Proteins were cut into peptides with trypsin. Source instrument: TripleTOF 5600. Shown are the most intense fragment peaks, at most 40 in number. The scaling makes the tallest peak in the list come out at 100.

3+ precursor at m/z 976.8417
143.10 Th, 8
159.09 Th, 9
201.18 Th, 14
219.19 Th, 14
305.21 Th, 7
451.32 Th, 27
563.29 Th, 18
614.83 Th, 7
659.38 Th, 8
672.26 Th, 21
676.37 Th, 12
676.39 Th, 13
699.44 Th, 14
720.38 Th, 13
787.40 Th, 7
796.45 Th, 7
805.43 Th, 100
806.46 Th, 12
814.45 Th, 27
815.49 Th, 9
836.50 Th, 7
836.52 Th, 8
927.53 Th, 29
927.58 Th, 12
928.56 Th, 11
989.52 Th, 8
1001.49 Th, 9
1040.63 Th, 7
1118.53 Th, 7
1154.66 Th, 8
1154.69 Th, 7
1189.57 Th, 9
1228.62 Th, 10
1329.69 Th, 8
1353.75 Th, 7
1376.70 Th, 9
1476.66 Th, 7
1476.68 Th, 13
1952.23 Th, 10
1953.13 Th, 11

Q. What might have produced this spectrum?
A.
  (+304.21)-EEIEPSEQDDVAQNLLDTFK(+304.21)	near certain

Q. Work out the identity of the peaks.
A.
* 805.43 = b4
* 927.53 = y5
* 814.45 = y4
* 451.32 = y1
* 563.29 = b2
* 699.44 = y3
* 676.39 = b3
* 1228.62 = b8-H2O
* 1154.66 = y7
* 989.52 = b6
* 1118.53 = y17-NH3^2
* 1476.66 = b10
* 1353.75 = y9
* 787.40 = b4-H2O
* 1040.63 = y6
* 796.45 = y4-H2O
* 305.21 = tag ion

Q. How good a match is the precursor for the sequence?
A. Error in ppm: +5.8 (calculated m/z 976.8360).

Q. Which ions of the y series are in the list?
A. y1, y3, y4, y5, y6, y7 and y9.

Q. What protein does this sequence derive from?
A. alpha,alpha-trehalose-phosphate synthase (UDP-forming) (DS421_19g672170, A0A6B9VFY2), residues 111 to 130; the same sequence is also encoded elsewhere (other genes: 2).

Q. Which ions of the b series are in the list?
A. b2, b3, b4, b6 and b10.